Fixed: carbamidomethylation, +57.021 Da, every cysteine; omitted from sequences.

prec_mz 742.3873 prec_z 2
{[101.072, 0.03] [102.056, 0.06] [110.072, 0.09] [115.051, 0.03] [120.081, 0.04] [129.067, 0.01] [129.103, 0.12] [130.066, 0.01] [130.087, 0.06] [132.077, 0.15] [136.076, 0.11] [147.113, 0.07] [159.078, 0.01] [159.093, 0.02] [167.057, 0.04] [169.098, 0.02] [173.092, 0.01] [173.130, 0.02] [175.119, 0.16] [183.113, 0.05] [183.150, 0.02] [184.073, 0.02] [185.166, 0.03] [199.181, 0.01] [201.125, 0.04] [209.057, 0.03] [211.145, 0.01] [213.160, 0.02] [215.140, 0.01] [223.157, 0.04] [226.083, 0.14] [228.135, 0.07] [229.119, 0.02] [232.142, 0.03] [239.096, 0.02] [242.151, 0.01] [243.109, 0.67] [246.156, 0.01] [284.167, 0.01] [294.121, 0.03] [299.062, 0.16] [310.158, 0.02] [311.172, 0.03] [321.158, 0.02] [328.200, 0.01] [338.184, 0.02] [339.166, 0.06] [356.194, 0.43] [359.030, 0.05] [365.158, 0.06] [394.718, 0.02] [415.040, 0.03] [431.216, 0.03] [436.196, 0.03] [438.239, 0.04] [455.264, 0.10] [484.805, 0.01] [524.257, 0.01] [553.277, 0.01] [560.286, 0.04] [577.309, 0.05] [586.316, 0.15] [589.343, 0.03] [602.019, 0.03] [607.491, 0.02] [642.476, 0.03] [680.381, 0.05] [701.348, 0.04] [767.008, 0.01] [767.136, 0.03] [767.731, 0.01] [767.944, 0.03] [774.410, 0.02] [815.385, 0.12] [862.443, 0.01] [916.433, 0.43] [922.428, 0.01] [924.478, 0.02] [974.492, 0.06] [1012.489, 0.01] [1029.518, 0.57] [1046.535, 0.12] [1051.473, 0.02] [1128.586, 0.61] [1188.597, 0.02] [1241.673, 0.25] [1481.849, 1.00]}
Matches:
1) NQIVITNDK(bio)GR 0.90
Elemental formula: C62H106N20O20S | Monoisotopic mass: 1482.7613 Da | Intensity explained: 54% | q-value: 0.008 | Measured neutral mass: 1482.760 Da | Order not shown by the fragments: N1-Q2
Identified fragments: 175.119 y1+, 232.142 y2+, 586.316 y3+, 701.348 y4+, 815.385 y5+, 916.433 y6+, 1029.518 y7+, 1128.586 y8+, 1241.673 y9+, 243.109 b2+, 356.194 b3+, 455.264 b4+, 1012.489 y7-NH3+, 226.083 b2-NH3+, 338.184 b3-H2O+, 339.166 b3-NH3+, 438.239 b4-NH3+, 328.200 a3+, 185.166 internal IV-CO, 213.160 internal IV, 215.140 internal IT, 242.151 internal QI, 101.072 Imm-Q

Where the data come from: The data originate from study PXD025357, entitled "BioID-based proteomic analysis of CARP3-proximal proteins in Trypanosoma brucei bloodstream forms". Taxonomy: Trypanosoma brucei. Recorded for this sample: material: cells; time: bloodstream form. The sample was digested using trypsin. The data come from Q Exactive. Note that fragments of known charge are reported as if singly charged.